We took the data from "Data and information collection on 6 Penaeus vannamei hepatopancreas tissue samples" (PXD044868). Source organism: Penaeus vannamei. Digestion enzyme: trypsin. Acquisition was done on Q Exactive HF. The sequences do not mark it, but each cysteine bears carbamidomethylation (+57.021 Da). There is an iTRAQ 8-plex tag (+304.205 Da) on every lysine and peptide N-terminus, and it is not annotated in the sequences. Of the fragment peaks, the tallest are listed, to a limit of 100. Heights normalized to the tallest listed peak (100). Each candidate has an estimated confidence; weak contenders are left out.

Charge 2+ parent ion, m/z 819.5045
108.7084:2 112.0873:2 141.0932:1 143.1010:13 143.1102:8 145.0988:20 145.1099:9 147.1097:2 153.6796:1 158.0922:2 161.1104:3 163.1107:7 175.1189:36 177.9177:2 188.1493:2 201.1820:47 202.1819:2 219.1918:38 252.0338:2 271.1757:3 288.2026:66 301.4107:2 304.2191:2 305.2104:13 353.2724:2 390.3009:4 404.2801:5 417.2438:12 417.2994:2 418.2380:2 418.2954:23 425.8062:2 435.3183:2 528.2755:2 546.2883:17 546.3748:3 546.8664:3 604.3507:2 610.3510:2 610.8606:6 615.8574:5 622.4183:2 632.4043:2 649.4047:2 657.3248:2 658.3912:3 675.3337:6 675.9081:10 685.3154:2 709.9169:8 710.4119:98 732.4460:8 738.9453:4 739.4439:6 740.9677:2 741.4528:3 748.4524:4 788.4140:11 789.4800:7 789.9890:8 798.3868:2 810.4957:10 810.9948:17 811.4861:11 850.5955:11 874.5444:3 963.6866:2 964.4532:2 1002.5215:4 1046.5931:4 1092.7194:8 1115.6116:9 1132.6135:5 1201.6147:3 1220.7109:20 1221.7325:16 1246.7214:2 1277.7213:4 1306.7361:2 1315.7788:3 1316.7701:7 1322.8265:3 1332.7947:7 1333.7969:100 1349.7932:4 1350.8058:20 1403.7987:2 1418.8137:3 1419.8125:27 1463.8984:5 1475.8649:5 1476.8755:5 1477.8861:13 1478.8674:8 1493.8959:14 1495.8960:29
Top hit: LKLEEEIR
Conf.: 0.85
Alternatives: LKIEEEIR, 0.15
Leucine and isoleucine cannot be told apart here.
Molecular formula: C59[13C]14H128N18[15N]2O21; Explained intensity: 45%; Cleavages seen: 7 of 7; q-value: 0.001; Observed mass: 1636.994 Da
Labelled peaks, taking the likeliest candidate: 112.0873 = imm. R-NH3; 158.0922 = y1-NH3; 175.1189 = y1; 271.1757 = y2-NH3; 288.2026 = y2; 305.2104 = cleaved tag; 390.3009 = a1; 417.2438 = y3; 418.2954 = b1; 528.2755 = y4-H2O; 546.2883 = y4; 546.8664 = b4++; 610.8606 = y7++; 657.3248 = y5-H2O; 675.3337 = y5; 675.9081 = b6++; 732.4460 = b7++; 788.4140 = y6; 810.4957 = parent-H2O++; 810.9948 = parent-NH3++; 850.5955 = b2; 963.6866 = b3; 1092.7194 = b4; 1220.7109 = y7; 1332.7947 = b6-H2O; 1333.7969 = b6-NH3; 1350.8058 = b6; 1463.8984 = b7